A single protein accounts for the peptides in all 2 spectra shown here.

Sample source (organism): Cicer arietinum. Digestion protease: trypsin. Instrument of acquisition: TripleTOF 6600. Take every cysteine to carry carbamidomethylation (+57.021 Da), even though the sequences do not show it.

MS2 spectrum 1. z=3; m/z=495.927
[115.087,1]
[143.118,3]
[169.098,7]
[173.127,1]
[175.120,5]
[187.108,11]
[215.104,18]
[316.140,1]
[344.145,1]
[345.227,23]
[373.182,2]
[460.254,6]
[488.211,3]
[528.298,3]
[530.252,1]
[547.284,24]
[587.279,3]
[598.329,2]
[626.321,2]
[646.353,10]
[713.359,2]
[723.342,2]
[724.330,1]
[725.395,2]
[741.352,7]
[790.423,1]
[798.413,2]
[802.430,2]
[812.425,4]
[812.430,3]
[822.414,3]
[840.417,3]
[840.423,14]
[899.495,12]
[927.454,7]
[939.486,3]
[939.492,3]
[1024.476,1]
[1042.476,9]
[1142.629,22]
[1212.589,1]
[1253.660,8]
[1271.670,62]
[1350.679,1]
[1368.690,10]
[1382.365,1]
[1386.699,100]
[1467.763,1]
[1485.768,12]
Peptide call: VDESRPGVVSDGLR
Match confidence: 0.99
Matched peaks: y1 at 175.120, a2 at 187.108, b2 at 215.104, b3 at 344.145, y3 at 345.227, int ESR at 373.182, y4 at 460.254, int DESR at 488.211, y10++ at 528.298, y5-NH3 at 530.252, y5 at 547.284, b5 at 587.279, y6 at 646.353, a7 at 713.359, b7-H2O at 723.342, b7-NH3 at 724.330, b7 at 741.352, a8 at 812.425, b8-H2O at 822.414, b8 at 840.423, y9 at 899.495, b9 at 939.492, y11 at 1142.629, y12-H2O at 1253.660, y12 at 1271.670, y13-H2O at 1368.690, y13 at 1386.699, parent at 1485.768

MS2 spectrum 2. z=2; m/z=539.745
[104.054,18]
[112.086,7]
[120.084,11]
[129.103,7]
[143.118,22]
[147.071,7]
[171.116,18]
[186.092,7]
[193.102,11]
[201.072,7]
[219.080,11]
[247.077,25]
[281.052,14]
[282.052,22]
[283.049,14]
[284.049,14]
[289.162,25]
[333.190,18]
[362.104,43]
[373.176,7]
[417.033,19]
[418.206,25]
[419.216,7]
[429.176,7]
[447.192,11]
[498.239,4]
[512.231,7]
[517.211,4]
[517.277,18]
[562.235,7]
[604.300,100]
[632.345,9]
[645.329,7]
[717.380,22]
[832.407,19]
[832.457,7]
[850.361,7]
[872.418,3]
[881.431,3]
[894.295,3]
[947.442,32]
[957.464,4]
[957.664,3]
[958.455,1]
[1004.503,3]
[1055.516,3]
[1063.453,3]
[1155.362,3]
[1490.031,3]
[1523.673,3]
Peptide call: MDDLSVEGGR
Match confidence: 0.99
Matched peaks: immonium M at 104.054, immonium R-NH3 at 112.086, a2 at 219.080, b2 at 247.077, y3 at 289.162, b3 at 362.104, y4 at 418.206, y5 at 517.277, y6 at 604.300, y7 at 717.380, y8 at 832.407, y9 at 947.442

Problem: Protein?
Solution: Late embryogenesis abundant protein At3g53040 (LOC101492177, A0A1S3E2A8).

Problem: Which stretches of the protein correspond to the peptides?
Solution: MDDLSVEGGR (257-266), VDESRPGVVSDGLR (276-289).

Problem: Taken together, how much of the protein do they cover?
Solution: The peptides cover 24 of the 316 residues, i.e. 8%.